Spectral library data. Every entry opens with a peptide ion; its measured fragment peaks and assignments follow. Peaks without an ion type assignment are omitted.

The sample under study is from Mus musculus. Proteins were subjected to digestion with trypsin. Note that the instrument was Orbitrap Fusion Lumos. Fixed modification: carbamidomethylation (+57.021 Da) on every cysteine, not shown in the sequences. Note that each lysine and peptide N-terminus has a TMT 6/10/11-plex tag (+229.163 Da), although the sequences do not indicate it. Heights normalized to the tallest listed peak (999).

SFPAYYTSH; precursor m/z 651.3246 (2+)
120.081	43	Imm-F
136.076	711	Imm-Y
156.077	999	y1+
169.098	54	int(PA)
225.099	204	y2-H2O+
230.171	326	intact tag
243.109	309	y2+
289.208	54	a1+
299.140	27	int(YY-CO)
317.203	269	b1+
327.134	20	int(YY)
332.161	68	int(PAY)
344.157	73	y3+
436.277	184	a2+
446.261	52	b2-H2O+
464.272	532	b2+
561.325	67	b3+
604.367	176	a4+
632.362	705	b4+
767.430	313	a5+
795.425	406	b5+
930.494	70	a6+
958.488	107	b6+
1041.526	21	b7-H2O+
Match probability: 99%

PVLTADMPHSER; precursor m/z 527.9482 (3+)
175.119	465	y1+
230.171	999	intact tag
264.630	227	y4++
313.157	151	y5++
391.195	240	y3+
398.297	141	a2+
426.292	461	b2+
539.377	342	b3+
608.281	75	y5-NH3+
622.414	136	b4-H2O+
625.307	456	y5+
640.425	137	b4+
756.347	146	y6+
826.489	564	b6+
871.376	76	y7+
Match probability: 99%

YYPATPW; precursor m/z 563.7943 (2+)
136.076	336	Imm-Y
205.098	242	y1+
230.171	999	intact tag
302.151	864	y2+
365.240	245	a1+
393.235	749	b1+
528.303	212	a2+
556.298	911	b2+
653.352	106	b3+
696.394	171	a4+
724.389	305	b4+
807.425	59	b5-H2O+
Match probability: 99%

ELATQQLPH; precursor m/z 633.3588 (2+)
156.077	998	y1+
230.171	586	intact tag
235.119	999	y2-H2O+
253.130	670	y2+
331.219	91	a1+
359.214	325	b1+
472.298	391	b2+
515.340	59	a3+
543.335	652	b3+
626.372	211	b4-H2O+
644.383	490	b4+
744.446	165	a5+
754.431	184	b5-H2O+
772.441	543	b5+
872.505	175	a6+
900.500	529	b6+
1013.584	62	b7+
Match probability: 99%